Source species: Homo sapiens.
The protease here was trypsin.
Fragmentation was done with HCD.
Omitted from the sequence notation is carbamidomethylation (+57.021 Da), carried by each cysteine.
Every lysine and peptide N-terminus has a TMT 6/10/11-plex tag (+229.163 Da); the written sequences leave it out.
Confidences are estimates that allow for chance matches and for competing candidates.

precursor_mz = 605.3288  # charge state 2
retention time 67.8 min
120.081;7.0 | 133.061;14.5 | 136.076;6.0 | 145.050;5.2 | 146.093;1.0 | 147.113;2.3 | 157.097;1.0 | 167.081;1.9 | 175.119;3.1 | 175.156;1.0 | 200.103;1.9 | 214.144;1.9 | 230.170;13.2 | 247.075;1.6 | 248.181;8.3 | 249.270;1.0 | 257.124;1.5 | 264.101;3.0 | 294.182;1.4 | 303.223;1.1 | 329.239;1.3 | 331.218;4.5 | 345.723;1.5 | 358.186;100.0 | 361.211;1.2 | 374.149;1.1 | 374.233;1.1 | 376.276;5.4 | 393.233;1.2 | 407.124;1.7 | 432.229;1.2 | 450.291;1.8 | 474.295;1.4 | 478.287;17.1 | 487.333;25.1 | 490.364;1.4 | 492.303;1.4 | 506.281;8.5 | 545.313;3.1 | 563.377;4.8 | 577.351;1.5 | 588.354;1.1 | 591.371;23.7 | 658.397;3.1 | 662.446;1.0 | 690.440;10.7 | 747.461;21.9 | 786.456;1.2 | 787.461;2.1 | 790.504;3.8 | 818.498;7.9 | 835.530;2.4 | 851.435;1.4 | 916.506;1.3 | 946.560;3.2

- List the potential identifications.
  1. TFIVGAQMN (prob. 0.99)

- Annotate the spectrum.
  [(591.371, "b3"), (747.461, "b5"), (478.287, "b2"), (133.061, "y1"), (230.170, "cleaved tag"), (690.440, "b4"), (818.498, "b6"), (120.081, "imm F"), (563.377, "a3"), (331.218, "b1"), (790.504, "a6"), (946.560, "b7"), (264.101, "y2"), (450.291, "a2"), (247.075, "y2-NH3"), (257.124, "GAQ internal"), (303.223, "a1"), (374.149, "y3-H2O"), (662.446, "a4")]